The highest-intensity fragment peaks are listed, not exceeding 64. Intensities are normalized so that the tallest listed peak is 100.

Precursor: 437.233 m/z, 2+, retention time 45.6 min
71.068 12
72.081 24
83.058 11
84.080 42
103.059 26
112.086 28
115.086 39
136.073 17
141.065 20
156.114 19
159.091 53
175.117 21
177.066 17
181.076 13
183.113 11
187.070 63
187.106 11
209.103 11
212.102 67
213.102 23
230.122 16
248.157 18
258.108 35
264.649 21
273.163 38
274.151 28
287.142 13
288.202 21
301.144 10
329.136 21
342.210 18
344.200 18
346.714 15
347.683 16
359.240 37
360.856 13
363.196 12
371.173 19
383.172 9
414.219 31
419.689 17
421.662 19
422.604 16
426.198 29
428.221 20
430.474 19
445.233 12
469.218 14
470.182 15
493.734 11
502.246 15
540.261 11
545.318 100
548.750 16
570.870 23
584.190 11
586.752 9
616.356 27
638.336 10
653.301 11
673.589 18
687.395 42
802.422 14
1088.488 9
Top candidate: AS(+27.99)AAWALR
Est. probability: 0.75
Other possibilities: (+27.99)-ASAAWALR - 0.10
Localization is not certain.
Assignments, assuming the first:
545.32: y4
187.07: b2
159.09: immonium W
687.40: y6
273.16: y4++
359.24: y3
258.11: b3
112.09: immonium R-NH3
616.36: y5
288.20: y2
264.65: y4-NH3++
175.12: y1
428.22: precursor-H2O++
342.21: y3-NH3
344.20: y6++
802.42: y7

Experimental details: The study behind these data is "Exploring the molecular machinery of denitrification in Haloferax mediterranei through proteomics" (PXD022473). Organism of origin: Haloferax mediterranei ATCC 33500. Sample details: strain: R-4 (ATCC 33500); material: membrane fraction (detergent micelles); genotype: wild type; treatment: anaerobic with 50 mM nitrate (denitrifying); time: 6 days anaerobic incubation; medium: 20% salt water with 0.5% yeast extract; extract: Triton X-100 solubilised membrane proteins; method: reversed-phase peptide LC, positive ESI QTOF, Auto MS/MS. The proteins had been digested by trypsin. Fragment ions were generated by CID.